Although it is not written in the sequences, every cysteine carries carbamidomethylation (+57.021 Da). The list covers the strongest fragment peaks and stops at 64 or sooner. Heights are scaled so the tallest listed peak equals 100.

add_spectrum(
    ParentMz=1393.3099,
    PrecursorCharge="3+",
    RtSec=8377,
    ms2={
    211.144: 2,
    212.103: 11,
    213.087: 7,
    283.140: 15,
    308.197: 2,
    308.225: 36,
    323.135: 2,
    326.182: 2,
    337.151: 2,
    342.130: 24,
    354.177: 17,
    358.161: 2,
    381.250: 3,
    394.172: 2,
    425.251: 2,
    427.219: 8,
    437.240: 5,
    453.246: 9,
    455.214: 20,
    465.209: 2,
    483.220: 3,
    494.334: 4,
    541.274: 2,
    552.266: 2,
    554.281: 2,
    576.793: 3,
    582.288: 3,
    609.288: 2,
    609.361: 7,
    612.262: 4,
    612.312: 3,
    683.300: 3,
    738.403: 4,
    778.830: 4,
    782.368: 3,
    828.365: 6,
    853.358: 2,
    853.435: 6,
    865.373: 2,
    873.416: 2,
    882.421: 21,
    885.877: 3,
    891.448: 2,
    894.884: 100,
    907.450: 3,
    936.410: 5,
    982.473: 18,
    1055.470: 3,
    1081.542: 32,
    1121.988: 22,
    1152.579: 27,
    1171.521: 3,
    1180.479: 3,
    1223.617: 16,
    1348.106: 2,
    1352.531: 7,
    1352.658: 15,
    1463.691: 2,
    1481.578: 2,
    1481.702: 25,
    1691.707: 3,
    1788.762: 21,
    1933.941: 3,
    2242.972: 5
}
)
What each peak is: internal PNA at 283.140, b3-H2O at 308.197, internal PDE at 342.130, internal PNAA at 354.177, internal IDE at 358.161, internal EIPP at 437.240, internal PNAAV at 453.246, internal PDEI at 455.214, internal PDEIP at 552.266, internal PPLEGD at 609.288, y7 at 865.373, y16-H2O++ at 885.877, y16++ at 894.884, y8 at 936.410, y20++ at 1121.988, y21++ at 1171.521, y10 at 1180.479, y25++ at 1348.106, y12 at 1352.531, y13 at 1481.578, y15 at 1691.707, y16 at 1788.762, y20 at 2242.972
Top hit: [Acetyl]-LGLGIDEDEVAAEEPNAAVPDEIPPLEGDEDASRMEEVD
Posterior probability: 90%
Theoretical neutral mass: 4176.8693 Da; Mass error: +9.2 ppm; Share of listed intensity explained: 47%; Source protein: Heat shock protein HSP 90-beta (HSP90AB1, P08238); Precursor neutral mass: 4176.908 Da

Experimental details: The specimen is from Homo sapiens. Sample conditions: strain: SH-SY5Y; material: cells; genotype: tetracycline-inducible TrkA expression, induced; treatment: NGF, unstimulated control (SILAC mix); method: Q Exactive, triple SILAC labelling; silac time points: 0, 10, 45 min. Fragmentation type: HCD.